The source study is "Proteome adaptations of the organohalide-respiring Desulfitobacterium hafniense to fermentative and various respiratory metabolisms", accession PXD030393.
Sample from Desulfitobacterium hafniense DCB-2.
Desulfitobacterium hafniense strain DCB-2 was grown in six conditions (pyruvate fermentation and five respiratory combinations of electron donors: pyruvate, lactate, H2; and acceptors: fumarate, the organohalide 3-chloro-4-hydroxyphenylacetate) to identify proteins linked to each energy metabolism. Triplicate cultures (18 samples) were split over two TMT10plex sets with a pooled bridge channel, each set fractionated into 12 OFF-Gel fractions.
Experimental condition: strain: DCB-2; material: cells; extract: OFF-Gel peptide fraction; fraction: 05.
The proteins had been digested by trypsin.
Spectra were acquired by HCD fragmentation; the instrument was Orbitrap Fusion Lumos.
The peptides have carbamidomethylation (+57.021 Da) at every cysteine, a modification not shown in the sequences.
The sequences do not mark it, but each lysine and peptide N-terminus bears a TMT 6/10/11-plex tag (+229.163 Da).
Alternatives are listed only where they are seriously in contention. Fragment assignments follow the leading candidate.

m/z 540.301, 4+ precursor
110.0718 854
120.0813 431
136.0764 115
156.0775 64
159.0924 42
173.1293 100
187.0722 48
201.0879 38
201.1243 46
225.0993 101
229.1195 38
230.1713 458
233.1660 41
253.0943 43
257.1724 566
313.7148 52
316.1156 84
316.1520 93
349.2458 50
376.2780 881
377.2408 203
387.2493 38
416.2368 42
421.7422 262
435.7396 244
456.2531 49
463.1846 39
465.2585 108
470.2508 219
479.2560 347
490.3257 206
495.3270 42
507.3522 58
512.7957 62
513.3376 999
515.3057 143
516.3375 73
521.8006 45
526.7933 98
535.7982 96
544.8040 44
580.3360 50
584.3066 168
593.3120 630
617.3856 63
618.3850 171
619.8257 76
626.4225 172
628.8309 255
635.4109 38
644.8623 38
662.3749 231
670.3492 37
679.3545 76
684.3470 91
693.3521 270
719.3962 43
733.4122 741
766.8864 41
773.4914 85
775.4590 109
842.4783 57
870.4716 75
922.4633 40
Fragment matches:
| m/z | ion |
|---|---|
| 376.2780 | y1 +K |
| 513.3376 | y2 +H |
| 257.1724 | y2++ |
| 626.4225 | y3 +I |
| 313.7148 | y3++ |
| 773.4914 | y4 +F |
| 387.2493 | y4++ |
| 544.8040 | y7++ +DAE |
| 644.8623 | y9++ +SI |
| 377.2408 | b1 +F |
| 490.3257 | b2 +L |
| 618.3850 | b3 +Q |
| 733.4122 | b4 +D |
| 870.4716 | b5 +H |
| 435.7396 | b5++ |
| 479.2560 | b6++ +S |
| 535.7982 | b7++ +I |
| 593.3120 | b8++ +D |
| 628.8309 | b9++ +A |
| 693.3521 | b10++ +E |
| 766.8864 | b11++ +F |
| 495.3270 | y2-H2O |
| 470.2508 | b6-H2O++ |
| 526.7933 | b7-H2O++ |
| 584.3066 | b8-H2O++ |
| 619.8257 | b9-H2O++ |
| 684.3470 | b10-H2O++ |
| 349.2458 | a1 |
| 842.4783 | a5 |
| 173.1293 | internal SI-CO |
| 187.0722 | internal DA |
| 201.0879 | internal AE |
| 201.1243 | internal SI |
| 225.0993 | internal HS |
| 229.1195 | internal ID |
| 253.0943 | internal DH |
| 316.1156 | internal DAE |
| 316.1520 | internal SID |
| 463.1846 | internal DAEF |
| 110.0718 | Imm-H |
| 120.0813 | Imm-F |
| 230.1713 | intact tag |
Candidate sequences:
1. FLQDHSIDAEFIHK (0.99)
Mods: only the fixed ones | Calculated mass: 2157.1624 Da | Bond coverage: 13 of 13 | Taxon: Desulfitobacterium hafniense | Measured neutral mass: 2157.175 Da | Stretches of unproven order: none